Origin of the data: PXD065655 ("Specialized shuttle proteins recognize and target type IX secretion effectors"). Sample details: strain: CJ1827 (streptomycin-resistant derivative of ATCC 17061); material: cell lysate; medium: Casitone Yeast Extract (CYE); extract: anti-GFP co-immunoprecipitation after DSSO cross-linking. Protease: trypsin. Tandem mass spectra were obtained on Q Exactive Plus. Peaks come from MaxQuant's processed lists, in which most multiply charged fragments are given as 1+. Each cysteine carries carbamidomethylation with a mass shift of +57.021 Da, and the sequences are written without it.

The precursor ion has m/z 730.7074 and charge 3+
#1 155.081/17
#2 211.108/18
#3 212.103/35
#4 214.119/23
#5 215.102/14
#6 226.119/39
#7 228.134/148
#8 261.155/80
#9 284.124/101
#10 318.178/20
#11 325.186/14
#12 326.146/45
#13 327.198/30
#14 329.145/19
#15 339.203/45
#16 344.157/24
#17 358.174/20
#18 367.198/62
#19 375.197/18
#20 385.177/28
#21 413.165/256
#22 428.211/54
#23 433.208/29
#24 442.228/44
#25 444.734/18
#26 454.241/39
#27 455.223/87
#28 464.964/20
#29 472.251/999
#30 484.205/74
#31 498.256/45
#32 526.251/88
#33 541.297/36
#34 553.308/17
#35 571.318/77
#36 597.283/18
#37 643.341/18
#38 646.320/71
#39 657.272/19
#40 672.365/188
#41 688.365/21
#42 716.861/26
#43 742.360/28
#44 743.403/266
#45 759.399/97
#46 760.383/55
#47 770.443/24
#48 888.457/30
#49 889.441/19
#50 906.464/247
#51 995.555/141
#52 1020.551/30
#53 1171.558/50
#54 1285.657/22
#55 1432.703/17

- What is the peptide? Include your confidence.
  INVDVFAPGEEIYATVPNNK [99%]

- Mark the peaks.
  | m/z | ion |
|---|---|
| 155.081 | internal PG |
| 211.108 | b2-NH3 |
| 212.103 | internal PN |
| 214.119 | internal NV |
| 215.102 | internal VD |
| 226.119 | internal APG |
| 228.134 | b2 |
| 261.155 | y2 |
| 284.124 | internal PGE |
| 318.178 | internal VFA |
| 326.146 | internal PNN |
| 327.198 | b3 |
| 329.145 | internal NVD |
| 358.174 | y3-NH3 |
| 375.197 | y3 |
| 413.165 | internal PGEE |
| 428.211 | internal NVDV |
| 433.208 | internal DVFA |
| 442.228 | b4 |
| 444.734 | y8-H2O 2+ |
| 454.241 | y4-H2O |
| 455.223 | y4-NH3 |
| 472.251 | y4 |
| 526.251 | internal PGEEI |
| 541.297 | b5 |
| 571.318 | y5 |
| 672.365 | y6 |
| 688.365 | b6 |
| 743.403 | y7 |
| 759.399 | b7 |
| 888.457 | y8-H2O |
| 889.441 | y8-NH3 |
| 906.464 | y8 |
| 1171.558 | b11 |

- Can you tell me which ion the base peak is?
  That peak, m/z 472.251, is y4: the last 4 residues (PNNK), charge 1+.

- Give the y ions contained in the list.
  y2, y3, y4, y5, y6, y7 and y8.

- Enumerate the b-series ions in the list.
  b2, b3, b4, b5, b6, b7 and b11.

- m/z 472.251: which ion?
  The signal at m/z 472.251 corresponds to y4, namely the last 4 residues (PNNK), charge 1+.